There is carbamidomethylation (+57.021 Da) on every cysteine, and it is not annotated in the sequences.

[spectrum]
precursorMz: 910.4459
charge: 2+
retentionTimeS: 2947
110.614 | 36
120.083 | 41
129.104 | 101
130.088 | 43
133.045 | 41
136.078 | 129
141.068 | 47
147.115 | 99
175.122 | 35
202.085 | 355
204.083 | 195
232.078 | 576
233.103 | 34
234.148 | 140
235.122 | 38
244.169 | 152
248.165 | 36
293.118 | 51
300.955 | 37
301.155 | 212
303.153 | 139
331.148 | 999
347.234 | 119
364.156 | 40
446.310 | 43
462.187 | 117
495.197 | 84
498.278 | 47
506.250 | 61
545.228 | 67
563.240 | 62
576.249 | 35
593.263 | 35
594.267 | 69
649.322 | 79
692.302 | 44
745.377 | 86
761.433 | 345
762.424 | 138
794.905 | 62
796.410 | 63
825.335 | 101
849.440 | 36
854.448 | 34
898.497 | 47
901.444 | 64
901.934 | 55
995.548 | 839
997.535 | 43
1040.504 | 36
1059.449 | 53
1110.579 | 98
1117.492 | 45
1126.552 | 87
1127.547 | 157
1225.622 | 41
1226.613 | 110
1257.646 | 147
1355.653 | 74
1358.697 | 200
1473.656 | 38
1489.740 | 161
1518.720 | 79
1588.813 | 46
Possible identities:
- CAVMTFDPHPSMVLSK (confidence 0.99)
Elemental formula: C79H126N20O23S3
Theoretical neutral mass: 1818.8467 Da
Explained intensity: 70%
Backbone bonds with an ion: 11 of 15
Measured neutral mass: 1818.877 Da
Order not shown by the fragments: C1-A2, P10-V13
Annotated peaks: 147.115 y1, 234.148 y2, 347.234 y3, 761.433 y7, 898.497 y8, 995.548 y9, 498.278 y9²⁺, 1110.579 y10, 1257.646 y11, 1358.697 y12, 1489.740 y13, 745.377 y13²⁺, 1588.813 y14, 794.905 y14²⁺, 232.078 b2, 331.148 b3, 462.187 b4, 563.240 b5, 825.335 b7, 1059.449 b9, 1473.656 b13, 129.104 y1-H2O, 130.088 y1-NH3, 545.228 b5-H2O, 692.302 b6-H2O, 133.045 a1, 204.083 a2, 303.153 a3, 901.444 precursor-H2O²⁺, 901.934 precursor-NH3²⁺, 235.122 PH internal, 364.156 TFD internal, 495.197 MTFD internal, 649.322 PHPSMV internal, 120.083 immonium F

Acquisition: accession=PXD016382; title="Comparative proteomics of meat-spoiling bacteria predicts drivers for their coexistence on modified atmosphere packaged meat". The sample: material: bacterial cells; medium: meat simulation medium; time: exponential growth phase. Proteolysis: trypsin. Run on Q Exactive HF-X, fragmented with HCD.